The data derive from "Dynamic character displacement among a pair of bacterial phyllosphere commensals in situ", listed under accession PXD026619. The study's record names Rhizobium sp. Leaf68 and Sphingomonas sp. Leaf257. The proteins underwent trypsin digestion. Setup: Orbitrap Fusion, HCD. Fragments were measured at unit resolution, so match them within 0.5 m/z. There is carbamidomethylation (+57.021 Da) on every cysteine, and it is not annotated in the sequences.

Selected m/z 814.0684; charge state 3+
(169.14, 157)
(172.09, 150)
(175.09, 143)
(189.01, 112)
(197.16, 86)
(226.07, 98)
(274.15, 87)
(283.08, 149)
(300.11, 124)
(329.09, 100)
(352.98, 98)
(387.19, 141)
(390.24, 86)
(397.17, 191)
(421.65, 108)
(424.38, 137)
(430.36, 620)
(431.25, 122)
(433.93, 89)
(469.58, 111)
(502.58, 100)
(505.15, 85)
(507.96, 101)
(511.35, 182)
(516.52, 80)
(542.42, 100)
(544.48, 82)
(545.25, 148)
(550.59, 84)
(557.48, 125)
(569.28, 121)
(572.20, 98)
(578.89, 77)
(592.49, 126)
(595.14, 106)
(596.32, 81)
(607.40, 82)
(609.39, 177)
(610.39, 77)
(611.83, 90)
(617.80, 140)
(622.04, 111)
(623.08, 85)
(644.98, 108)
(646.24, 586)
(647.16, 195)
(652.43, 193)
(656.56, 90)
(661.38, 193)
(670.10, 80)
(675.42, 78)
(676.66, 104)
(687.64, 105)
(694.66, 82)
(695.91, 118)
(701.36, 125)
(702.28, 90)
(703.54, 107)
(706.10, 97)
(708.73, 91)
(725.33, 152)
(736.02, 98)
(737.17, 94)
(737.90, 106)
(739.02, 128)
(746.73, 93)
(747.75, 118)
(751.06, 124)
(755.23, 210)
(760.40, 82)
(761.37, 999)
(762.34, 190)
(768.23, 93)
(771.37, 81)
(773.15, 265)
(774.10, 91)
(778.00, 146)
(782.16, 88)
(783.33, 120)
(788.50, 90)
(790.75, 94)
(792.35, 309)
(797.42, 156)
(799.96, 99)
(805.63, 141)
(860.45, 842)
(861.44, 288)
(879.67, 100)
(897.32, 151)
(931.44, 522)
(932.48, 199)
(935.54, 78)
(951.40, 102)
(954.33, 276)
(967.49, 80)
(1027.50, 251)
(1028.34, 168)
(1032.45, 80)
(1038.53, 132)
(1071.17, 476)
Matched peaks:
172.09  b2
175.09  y1
274.15  y2
283.08  b3-NH3
300.11  b3
387.19  b4
430.36  y4
431.25  y4 isotope
545.25  y5
617.80  b11++
646.24  y6
647.16  y6 isotope
661.38  b12++
761.37  y7
762.34  y7 isotope
860.45  y8
861.44  y8 isotope
931.44  y9
932.48  y9 isotope
967.49  b8
1027.50  y19++
1032.45  y10
1038.53  b9
1071.17  y20++
Putative peptide: GNQSFNYRAPVSSTAVDTN[+0.9840]GVVR (95%)
Mods: deamidation on N19 | Explained intensity: 44% | Bonds covered: 16 of 22